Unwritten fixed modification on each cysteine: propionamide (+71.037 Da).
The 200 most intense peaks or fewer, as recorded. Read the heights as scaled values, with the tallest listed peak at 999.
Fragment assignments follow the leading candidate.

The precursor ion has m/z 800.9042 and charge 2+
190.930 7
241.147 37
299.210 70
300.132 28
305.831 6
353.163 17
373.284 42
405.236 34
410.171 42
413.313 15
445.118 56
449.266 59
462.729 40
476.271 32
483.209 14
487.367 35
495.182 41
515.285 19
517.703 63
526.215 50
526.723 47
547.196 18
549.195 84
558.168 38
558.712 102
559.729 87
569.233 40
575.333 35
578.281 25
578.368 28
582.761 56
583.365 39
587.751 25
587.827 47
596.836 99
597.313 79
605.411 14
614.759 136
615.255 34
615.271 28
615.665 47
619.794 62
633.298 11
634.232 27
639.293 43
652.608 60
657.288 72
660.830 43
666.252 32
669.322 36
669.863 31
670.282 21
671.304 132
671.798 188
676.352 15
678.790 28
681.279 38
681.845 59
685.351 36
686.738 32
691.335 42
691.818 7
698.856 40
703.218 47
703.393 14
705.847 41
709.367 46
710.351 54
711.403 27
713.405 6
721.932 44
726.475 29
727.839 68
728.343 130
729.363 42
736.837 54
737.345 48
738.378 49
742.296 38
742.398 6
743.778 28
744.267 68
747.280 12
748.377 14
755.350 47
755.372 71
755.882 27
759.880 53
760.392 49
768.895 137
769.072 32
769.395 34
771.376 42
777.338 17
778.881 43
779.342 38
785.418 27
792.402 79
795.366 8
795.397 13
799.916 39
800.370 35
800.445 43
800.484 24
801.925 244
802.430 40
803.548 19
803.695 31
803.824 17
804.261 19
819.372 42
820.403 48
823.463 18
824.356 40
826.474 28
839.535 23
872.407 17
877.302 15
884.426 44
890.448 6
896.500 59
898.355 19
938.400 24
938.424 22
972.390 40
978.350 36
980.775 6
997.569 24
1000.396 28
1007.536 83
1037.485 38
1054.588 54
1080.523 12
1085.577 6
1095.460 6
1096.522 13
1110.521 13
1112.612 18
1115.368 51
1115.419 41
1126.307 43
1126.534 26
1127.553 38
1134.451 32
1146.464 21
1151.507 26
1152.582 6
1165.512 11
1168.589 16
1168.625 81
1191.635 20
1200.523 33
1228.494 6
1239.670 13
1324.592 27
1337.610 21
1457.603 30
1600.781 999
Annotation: 1600.781: precursor; 768.895: precursor-CH4SO++; 614.759: b10++; 671.304: b11++; 727.839: b12++; 744.267: b6-H2O; 1054.588: y9; 587.827: y10-NH3++; 373.284: y3; 1115.419: b9; 978.350: b8; 615.255: b10++ iso1; 769.395: precursor-CH4SO++ iso1; 669.863: y11++; 634.232: b5; 1324.592: b11-NH3; 1191.635: y10; 547.196: b4; 877.302: b7; 1228.494: b10
Shortlist:
- M(ox)DFHSQDTHLILK [90%]
Modified residues: oxidation on M1
Calculated mass: 1599.7715 Da
Precursor error: +13.9 ppm
Explained intensity: 27%
Backbone bonds with an ion: 10 of 12
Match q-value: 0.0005
Taxon: Homo sapiens

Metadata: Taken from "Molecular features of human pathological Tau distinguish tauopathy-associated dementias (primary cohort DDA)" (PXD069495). Organism of origin: Homo sapiens. Experimental condition: material: cerebral cortex; clinical group: chronic traumatic encephalopathy; extract: sarkosyl-insoluble fraction. The proteins underwent trypsin digestion. Acquired on timsTOF Pro.